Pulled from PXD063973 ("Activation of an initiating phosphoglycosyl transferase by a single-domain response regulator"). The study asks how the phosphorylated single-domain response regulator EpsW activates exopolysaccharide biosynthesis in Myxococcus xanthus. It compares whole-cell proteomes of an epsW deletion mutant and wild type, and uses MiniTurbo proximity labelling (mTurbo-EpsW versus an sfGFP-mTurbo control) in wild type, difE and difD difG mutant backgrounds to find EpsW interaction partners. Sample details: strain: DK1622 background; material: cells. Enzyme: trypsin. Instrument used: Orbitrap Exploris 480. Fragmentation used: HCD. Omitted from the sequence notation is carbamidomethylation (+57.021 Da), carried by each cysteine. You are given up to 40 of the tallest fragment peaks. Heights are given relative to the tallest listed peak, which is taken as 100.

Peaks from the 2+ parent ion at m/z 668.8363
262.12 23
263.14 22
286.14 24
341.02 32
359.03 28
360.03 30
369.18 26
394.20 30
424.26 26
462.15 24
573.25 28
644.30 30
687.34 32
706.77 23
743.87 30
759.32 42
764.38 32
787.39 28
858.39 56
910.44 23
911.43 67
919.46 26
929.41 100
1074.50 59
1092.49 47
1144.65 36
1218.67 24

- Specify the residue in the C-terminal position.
  Leucine or isoleucine, symbol L/I.

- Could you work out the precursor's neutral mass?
  (m/z − 1.00728) × 2 = 1335.658 Da.

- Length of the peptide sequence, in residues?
  The peptide is 13 residues long.

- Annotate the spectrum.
  - b6, 573.25
- b7 +A, 644.30
- b8 +D, 759.32
- b9 +V, 858.39
- b10 +A, 929.41
- b11 +Y, 1092.49
- b4-H2O, 369.18
- internal-ADV, 286.14

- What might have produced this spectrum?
  ADLSDAADVAYLL, near certain

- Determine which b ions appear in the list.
  b6, b7, b8, b9, b10 and b11.

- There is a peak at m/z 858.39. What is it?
  The annotation at m/z 858.39 is b9, which stands for the first 9 residues (ADLSDAADV), charge 1+.

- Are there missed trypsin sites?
  None present.